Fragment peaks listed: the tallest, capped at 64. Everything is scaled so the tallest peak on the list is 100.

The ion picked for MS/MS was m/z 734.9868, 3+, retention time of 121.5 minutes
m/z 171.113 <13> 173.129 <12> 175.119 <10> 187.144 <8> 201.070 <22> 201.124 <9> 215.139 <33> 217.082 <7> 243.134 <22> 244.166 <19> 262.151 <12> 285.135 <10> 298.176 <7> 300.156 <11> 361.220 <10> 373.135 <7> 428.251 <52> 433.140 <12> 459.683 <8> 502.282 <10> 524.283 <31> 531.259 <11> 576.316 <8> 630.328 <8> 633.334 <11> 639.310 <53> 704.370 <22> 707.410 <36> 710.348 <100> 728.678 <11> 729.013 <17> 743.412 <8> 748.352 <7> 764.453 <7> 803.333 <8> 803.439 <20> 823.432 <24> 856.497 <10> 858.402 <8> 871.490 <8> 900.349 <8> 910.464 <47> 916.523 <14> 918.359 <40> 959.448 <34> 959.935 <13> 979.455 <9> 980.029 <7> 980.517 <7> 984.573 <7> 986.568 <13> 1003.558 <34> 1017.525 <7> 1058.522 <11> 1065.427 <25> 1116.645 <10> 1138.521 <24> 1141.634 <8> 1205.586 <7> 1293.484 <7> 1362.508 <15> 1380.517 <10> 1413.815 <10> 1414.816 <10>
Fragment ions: 175.119 -> y1+ +R, 262.151 -> y2+ +S, 361.220 -> y3+ +V, 524.283 -> y4+ +Y, 639.310 -> y5+ +D, 710.348 -> y6+ +A, 823.432 -> y7+ +L, 910.464 -> y8+ +S, 1138.521 -> y9+ +C[+125.0477], 285.135 -> b2+ +FH, 803.333 -> b8+, 918.359 -> b9+ +D, 459.683 -> b9++, 1065.427 -> b10+ +F, 1293.484 -> b11+ +C[+125.0477], 1380.517 -> b12+ +S, 900.349 -> b9-H2O+, 1362.508 -> b12-H2O+, 173.129 -> internal SL-CO, 201.124 -> internal SL, 300.156 -> internal LAD
ID: FHTSASGDDFC[+125.0477]SLADYVSR
Probability correct: 0.99
PTMs: N-ethylmaleimide on C11
Elemental formula: C95H135N25O34S
Monoisotopic mass: 2201.9324 Da
Precursor error: +2.8 ppm
Protein: Heat shock protein 83 (Hsp83, P02828)
Protein positions: 450-468
Stretches of unproven order: F1-H2, T3-D8

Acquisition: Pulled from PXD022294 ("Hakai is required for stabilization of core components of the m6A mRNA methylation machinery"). This sample is of Drosophila melanogaster origin. Experimental condition: strain: S2R+; material: cells; silac mix: Hakai knockdown (heavy) vs lacZ control knockdown (light), forward. Enzyme used for proteolysis: trypsin. Spectra were acquired by HCD fragmentation; the instrument was Q Exactive Plus.